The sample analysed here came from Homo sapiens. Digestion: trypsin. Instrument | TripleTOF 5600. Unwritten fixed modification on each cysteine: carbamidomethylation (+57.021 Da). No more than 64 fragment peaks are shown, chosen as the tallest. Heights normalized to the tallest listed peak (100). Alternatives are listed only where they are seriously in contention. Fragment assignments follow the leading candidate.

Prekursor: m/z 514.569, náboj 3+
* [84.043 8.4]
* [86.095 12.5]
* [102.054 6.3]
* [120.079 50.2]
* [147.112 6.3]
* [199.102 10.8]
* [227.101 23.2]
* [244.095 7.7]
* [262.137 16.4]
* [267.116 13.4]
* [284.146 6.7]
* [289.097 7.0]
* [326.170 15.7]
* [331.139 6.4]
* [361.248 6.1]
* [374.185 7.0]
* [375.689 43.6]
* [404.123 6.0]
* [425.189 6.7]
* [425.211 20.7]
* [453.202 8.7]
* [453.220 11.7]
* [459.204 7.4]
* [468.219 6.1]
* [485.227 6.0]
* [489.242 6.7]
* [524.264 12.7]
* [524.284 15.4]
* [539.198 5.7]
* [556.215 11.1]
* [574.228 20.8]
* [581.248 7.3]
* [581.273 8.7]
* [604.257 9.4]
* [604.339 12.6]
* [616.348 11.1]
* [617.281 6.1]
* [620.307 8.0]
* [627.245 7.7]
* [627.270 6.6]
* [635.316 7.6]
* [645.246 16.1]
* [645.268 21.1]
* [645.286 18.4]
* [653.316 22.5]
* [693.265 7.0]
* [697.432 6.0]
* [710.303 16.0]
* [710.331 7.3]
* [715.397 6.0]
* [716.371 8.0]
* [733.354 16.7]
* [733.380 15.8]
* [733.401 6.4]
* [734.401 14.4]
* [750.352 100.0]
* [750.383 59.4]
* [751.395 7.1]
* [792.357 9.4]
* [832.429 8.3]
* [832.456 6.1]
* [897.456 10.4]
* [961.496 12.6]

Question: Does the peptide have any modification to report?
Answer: No.

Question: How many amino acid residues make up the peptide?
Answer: It contains 13 residues.

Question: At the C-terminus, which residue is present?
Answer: The residue is lysine (K).

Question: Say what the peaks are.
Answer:
120.079  imm. F
375.689  y6^2
653.316  y5
645.268  b6
574.228  b5
425.211  y3
733.354  y6-17
262.137  y2
326.170  int(PEV)
524.264  y4
86.095  imm. L/I
556.215  b5-18
84.043  imm. E-18
627.245  b6-18
635.316  y5-18
459.204  b4
331.139  b3
102.054  imm. E
147.112  y1
404.123  int(CQD)

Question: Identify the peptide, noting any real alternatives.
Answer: {"LGCQDAFPEVYDK": "99%"}